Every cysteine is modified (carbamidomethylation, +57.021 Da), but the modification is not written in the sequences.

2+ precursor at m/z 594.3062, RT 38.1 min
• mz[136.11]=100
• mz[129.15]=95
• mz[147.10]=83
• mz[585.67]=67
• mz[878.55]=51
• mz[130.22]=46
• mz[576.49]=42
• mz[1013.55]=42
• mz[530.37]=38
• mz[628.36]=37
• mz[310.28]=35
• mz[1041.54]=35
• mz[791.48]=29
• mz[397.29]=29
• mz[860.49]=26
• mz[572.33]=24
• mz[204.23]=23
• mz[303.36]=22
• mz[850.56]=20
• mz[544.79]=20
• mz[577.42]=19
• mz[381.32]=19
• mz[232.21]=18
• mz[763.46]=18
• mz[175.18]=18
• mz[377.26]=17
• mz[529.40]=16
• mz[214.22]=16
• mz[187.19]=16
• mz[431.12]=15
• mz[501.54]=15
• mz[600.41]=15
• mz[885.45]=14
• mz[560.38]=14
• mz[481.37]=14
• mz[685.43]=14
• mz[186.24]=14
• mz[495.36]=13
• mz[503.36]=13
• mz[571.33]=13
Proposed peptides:
* LRDSGVYSYK - secure
Modifications: none | Elemental formula: C53H82N14O17 | Precursor error: -0.3 ppm | Share of listed intensity explained: 55% | Measured neutral mass: 1186.598 Da | Order not fixed by the main ion series: L1-G5
Labelled peaks: 129.15 is y1-H2O, 136.11 is imm Y, 147.10 is y1, 310.28 is y2, 397.29 is y3, 529.40 is b5, 560.38 is y4, 585.67 is precursor-H2O^2, 600.41 is a6, 628.36 is b6, 763.46 is a7, 791.48 is b7, 860.49 is b8-H2O, 878.55 is b8, 1041.54 is b9

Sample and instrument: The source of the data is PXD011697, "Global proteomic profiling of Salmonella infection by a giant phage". Biological source: Salmonella phage SPN3US. Recorded for this sample: material: cells; medium: M9CA medium with glucose. Protein cleavage by trypsin. Source instrument: Orbitrap Fusion Lumos. The fragment scans are low resolution (about ±0.5 m/z).